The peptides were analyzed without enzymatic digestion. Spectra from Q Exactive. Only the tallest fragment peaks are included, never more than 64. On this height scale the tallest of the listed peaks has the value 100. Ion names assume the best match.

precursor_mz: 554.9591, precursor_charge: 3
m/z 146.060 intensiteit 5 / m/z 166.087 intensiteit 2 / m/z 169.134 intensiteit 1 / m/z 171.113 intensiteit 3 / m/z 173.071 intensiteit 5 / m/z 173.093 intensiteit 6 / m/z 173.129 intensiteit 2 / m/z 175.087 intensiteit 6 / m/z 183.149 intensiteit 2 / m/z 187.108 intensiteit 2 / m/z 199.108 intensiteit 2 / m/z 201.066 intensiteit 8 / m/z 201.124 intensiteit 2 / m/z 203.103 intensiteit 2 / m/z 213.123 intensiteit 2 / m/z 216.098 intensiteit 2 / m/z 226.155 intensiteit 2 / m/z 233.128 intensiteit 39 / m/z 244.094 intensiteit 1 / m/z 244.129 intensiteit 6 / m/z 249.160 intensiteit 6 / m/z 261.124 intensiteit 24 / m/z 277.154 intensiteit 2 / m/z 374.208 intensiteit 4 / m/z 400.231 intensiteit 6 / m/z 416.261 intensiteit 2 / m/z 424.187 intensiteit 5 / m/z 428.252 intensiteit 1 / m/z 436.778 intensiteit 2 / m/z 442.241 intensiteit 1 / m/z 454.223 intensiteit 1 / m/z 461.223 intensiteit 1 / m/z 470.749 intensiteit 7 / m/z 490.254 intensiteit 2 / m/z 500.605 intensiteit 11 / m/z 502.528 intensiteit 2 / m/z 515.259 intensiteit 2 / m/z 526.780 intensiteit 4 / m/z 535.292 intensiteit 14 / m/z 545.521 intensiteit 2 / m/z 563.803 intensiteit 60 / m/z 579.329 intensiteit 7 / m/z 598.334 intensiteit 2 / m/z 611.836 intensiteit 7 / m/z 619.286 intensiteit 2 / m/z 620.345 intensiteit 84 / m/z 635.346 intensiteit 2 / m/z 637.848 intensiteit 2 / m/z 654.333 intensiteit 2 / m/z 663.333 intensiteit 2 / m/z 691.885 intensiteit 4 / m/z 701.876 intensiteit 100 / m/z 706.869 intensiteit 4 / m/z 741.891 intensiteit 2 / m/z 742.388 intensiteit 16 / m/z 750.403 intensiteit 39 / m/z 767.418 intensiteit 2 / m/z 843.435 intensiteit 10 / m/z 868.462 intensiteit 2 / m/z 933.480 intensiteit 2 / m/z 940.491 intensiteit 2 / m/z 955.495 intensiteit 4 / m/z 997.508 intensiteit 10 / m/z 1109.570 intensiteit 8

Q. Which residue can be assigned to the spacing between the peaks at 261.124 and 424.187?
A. A gap of 163.063 fits tyrosine (Y), residue mass 163.063.

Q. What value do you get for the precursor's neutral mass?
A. First m/z − 1.00728, then × 3: 1661.855 Da.

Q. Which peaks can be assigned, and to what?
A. 244.13 = y2 +PQ; 400.23 = y3 +R; 515.26 = y4 +D; 535.29 = y9++; 563.80 = y10++ +G; 620.35 = y11++ +L; 701.88 = y12++ +Y; 750.40 = y13++ +P; 500.61 = y13+++; 261.12 = b2 +YP; 424.19 = b3 +Y; 654.33 = y5-NH3; 767.42 = y6-NH3; 868.46 = y7-NH3; 955.50 = y8-NH3; 526.78 = y9-NH3++; 1109.57 = y10-NH3; 611.84 = y11-NH3++; 741.89 = y13-NH3++; 233.13 = a2; 171.11 = internal LG; 249.16 = internal YL-CO; 277.15 = internal YL; 374.21 = internal PYL

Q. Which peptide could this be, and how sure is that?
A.
- YPYLGPSTLRDRPQ (prob. 99%)